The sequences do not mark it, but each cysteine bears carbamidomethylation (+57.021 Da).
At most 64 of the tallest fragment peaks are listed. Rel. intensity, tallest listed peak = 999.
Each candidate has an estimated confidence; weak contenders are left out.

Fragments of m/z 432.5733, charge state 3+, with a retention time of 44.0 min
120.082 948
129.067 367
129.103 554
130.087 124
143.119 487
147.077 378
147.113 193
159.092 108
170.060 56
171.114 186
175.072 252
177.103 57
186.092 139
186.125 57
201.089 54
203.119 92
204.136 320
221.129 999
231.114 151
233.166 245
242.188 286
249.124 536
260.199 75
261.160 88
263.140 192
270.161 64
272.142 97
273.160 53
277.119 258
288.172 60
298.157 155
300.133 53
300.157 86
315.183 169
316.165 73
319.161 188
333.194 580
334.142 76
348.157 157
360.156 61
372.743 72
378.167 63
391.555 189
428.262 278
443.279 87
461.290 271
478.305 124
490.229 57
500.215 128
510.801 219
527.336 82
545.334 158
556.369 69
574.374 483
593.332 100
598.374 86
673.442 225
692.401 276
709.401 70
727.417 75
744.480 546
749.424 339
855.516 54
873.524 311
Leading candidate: SSTFEAVLKWK
Confidence: near certain, 99%
Molecular formula: C61H94N14O17
Monoisotopic mass: 1294.6921 Da
Intensity explained: 47%
Bond coverage: 9 of 10
From protein: Ras-related protein Rab-32 (RAB32, Q13637)
Protein positions: 111-121
Order taken from the database: none
Explained peaks: 120.082 -> imm F, 129.103 -> y1-H2O, 130.087 -> y1-NH3, 147.077 -> a2, 147.113 -> y1, 159.092 -> imm W, 175.072 -> b2, 300.157 -> int(EAV), 315.183 -> y2-H2O, 316.165 -> y2-NH3, 333.194 -> y2, 348.157 -> int(FEA), 360.156 -> int(TFE-H2O), 372.743 -> y6²⁺, 378.167 -> int(TFE), 428.262 -> y7-H2O²⁺, 443.279 -> y3-H2O, 461.290 -> y3, 510.801 -> y8²⁺, 527.336 -> int(VLKW), 574.374 -> y4, 673.442 -> y5, 744.480 -> y6, 855.516 -> y7-H2O, 873.524 -> y7

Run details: This sample is of Homo sapiens origin. Peptides were produced with trypsin as the protease. Note that fragmentation was by HCD.